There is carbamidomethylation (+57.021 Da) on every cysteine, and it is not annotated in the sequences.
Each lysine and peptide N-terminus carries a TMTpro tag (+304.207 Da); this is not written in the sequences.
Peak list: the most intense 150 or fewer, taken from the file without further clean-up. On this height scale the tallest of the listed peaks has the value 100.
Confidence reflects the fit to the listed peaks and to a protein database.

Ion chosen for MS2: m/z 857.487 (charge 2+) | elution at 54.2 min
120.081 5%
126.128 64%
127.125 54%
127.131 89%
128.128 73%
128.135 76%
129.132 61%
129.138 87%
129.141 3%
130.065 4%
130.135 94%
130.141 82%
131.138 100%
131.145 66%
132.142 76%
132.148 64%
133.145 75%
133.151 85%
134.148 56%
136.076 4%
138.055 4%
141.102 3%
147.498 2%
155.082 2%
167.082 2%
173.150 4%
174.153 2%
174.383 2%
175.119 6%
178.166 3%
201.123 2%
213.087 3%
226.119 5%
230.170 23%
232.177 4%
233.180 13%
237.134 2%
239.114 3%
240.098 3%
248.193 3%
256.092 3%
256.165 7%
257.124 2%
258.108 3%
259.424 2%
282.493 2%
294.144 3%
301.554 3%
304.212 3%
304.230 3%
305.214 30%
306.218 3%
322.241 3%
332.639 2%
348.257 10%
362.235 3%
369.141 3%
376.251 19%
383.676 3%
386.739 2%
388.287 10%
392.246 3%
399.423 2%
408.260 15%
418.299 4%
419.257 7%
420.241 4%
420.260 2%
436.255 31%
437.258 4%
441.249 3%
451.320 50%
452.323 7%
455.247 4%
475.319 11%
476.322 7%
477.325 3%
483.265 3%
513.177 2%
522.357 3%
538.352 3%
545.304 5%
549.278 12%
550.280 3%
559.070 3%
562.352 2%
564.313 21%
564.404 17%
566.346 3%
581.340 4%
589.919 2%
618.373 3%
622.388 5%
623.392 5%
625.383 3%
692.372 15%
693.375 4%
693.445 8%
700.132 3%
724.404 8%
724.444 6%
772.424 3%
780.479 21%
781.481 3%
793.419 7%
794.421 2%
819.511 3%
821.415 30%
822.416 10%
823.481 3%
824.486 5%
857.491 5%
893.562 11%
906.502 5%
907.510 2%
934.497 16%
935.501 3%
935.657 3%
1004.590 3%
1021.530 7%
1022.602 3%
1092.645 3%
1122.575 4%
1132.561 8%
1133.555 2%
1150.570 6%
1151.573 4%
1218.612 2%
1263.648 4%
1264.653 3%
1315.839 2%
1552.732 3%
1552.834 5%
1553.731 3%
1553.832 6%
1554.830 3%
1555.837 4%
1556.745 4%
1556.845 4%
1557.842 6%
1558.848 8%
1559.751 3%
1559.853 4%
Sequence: MQQEISELK, near certain
Mods: only the fixed ones | Formula: C62[13C]14H130N14[15N]4O23S | Monoisotopic mass: 1712.9628 Da | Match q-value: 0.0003 | Stretches of unproven order: none
Peak identities: 126.128: reporter ion, 127.125: reporter ion, 127.131: reporter ion, 128.128: reporter ion, 128.135: reporter ion, 129.132: reporter ion, 129.138: reporter ion, 129.141: reporter ion, 130.135: reporter ion, 130.141: reporter ion, 131.138: reporter ion, 131.145: reporter ion, 132.142: reporter ion, 132.148: reporter ion, 133.145: reporter ion, 133.151: reporter ion, 134.148: reporter ion, 201.123: int(IS), 240.098: int(QE-H2O), 257.124: int(QQ), 258.108: int(QE), 305.214: cleaved tag, 306.218: cleaved tag iso1, 408.260: a1, 436.255: b1, 437.258: b1 iso1, 451.320: y1, 452.323: y1 iso1, 564.313: b2, 564.404: y2, 692.372: b3, 693.375: b3 iso1, 693.445: y3, 780.479: y4, 781.481: y4 iso1, 793.419: a4, 794.421: a4 iso1, 821.415: b4, 822.416: b4 iso1, 857.491: precursor 2+, 893.562: y5, 906.502: a5, 907.510: a5 iso1, 934.497: b5, 935.501: b5 iso1, 1004.590: y6-H2O, 1021.530: b6, 1022.602: y6, 1122.575: a7, 1132.561: b7-H2O, 1133.555: b7-H2O iso1, 1150.570: b7, 1151.573: b7 iso1, 1263.648: b8, 1264.653: b8 iso1

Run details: The biological source of the sample is Rattus norvegicus. Conditions of this sample: material: whole brain. The protein sample was treated with trypsin for digestion. The measurements used Orbitrap Fusion as the mass spectrometer and HCD for fragmentation.